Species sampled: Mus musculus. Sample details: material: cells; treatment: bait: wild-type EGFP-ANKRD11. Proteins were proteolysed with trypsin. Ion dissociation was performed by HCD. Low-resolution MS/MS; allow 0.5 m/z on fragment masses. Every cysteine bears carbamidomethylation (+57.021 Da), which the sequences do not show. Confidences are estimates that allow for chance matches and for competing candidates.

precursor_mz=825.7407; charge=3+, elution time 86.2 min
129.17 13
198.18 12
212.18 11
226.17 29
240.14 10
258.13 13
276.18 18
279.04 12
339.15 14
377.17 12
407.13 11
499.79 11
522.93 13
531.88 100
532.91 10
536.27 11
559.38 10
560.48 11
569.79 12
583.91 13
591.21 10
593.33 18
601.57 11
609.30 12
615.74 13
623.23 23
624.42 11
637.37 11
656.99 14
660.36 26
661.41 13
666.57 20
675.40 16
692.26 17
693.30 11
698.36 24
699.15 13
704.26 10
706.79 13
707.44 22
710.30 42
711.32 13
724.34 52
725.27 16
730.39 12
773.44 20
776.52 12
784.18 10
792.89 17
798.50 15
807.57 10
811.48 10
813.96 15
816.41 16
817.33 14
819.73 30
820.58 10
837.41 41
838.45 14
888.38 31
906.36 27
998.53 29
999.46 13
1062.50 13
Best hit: EQTLHTPVMM[Oxidation]QTPQLTSTIM[Oxidation]R - 50%; EQTLHTPVM[Oxidation]MQTPQLTSTIM[Oxidation]R - 50%
The peaks do not settle the modification site.
Organism: Mus musculus
Measured neutral mass: 2474.200 Da
Fragment ions, taking the likeliest candidate: b2 (258.13); y9²⁺ (531.88); y4 (536.27); b10-H2O²⁺ (583.91); b5-H2O (591.21); b5 (609.30); y5 (623.23); y5 iso1 (624.42); b11²⁺ (656.99); b6-H2O (692.26); b12²⁺ (707.44); b6 (710.30); b6 iso1 (711.32); y6 (724.34); y6 iso1 (725.27); y7 (837.41); y7 iso1 (838.45); b8-H2O (888.38); b8 (906.36); y9 (1062.50)